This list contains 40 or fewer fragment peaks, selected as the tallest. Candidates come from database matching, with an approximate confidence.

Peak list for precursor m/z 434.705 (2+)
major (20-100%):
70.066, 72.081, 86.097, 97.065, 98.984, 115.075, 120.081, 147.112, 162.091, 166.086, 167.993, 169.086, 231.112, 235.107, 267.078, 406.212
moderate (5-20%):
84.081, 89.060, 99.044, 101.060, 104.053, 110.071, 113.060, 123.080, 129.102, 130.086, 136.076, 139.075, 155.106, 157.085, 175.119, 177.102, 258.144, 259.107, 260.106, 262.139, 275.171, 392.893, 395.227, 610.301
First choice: [Gln->pyro-Glu]-QFGFMQK, very likely
Calculated mass: 867.3949 Da
Bond coverage: 4 of 6
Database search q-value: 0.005
Species: Mus musculus
Order not fixed by the main ion series: Q1-F2, G3-F4
Fragment assignments:
* 120.081 = imm F
* 231.112 = a2
* 147.112 = y1
* 406.212 = y3
* 129.102 = y1-H2O
* 84.081 = imm K-NH3
* 104.053 = imm M
* 259.107 = b2
* 130.086 = y1-NH3
* 610.301 = y5
* 258.144 = y2-NH3
* 275.171 = y2

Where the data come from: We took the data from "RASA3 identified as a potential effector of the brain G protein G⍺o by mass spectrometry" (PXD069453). Sample: Mus musculus. Sample details: material: whole brain lysate immunoprecipitate; treatment: anti-Gαo IP, GTPγS; dose: 100 µM nucleotide; extract: gel plug in-gel tryptic digest. Enzyme used for proteolysis: trypsin. Acquisition was done on Q Exactive Plus.